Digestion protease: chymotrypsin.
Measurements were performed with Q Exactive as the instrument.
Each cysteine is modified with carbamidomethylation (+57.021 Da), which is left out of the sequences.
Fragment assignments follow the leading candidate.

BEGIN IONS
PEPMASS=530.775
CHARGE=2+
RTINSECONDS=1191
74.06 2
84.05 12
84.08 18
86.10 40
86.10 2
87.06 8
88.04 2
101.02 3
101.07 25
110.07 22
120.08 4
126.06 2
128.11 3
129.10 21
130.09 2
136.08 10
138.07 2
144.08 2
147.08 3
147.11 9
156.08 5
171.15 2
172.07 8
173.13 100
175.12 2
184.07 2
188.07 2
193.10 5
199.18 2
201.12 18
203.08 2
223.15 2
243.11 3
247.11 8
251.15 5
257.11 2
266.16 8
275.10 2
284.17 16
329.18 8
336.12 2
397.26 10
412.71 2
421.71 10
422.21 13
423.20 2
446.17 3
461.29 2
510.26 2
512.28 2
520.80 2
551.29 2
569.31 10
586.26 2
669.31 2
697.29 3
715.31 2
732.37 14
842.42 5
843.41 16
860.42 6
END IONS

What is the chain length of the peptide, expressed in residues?
9 residues.

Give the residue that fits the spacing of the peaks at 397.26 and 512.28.
Peak-to-peak difference 115.02; matches aspartate (D), residue mass 115.03.

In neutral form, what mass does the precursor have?
Evaluating 2 × (m/z − 1.00728) gives 1059.535 Da.

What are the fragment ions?
147.11 -> y1 | 284.17 -> y2 | 397.26 -> y3 | 512.28 -> y4 | 569.31 -> y5 | 732.37 -> y6 | 860.42 -> y7 | 201.12 -> b2 | 329.18 -> b3 | 129.10 -> y1-H2O | 130.09 -> y1-NH3 | 266.16 -> y2-H2O | 551.29 -> y5-H2O | 842.42 -> y7-H2O | 843.41 -> y7-NH3 | 421.71 -> y7-H2O++ | 422.21 -> y7-NH3++ | 173.13 -> a2 | 223.15 -> int(IH-CO) | 251.15 -> int(IH) | 336.12 -> int(YGD) | 423.20 -> int(GDIH) | 84.05 -> immonium Q-NH3 | 84.08 -> immonium K-NH3 | 86.10 -> immonium L/I | 88.04 -> immonium D | 101.07 -> immonium Q | 110.07 -> immonium H | 136.08 -> immonium Y

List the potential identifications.
SIQYGDIHK - very strong

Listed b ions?
b2 and b3.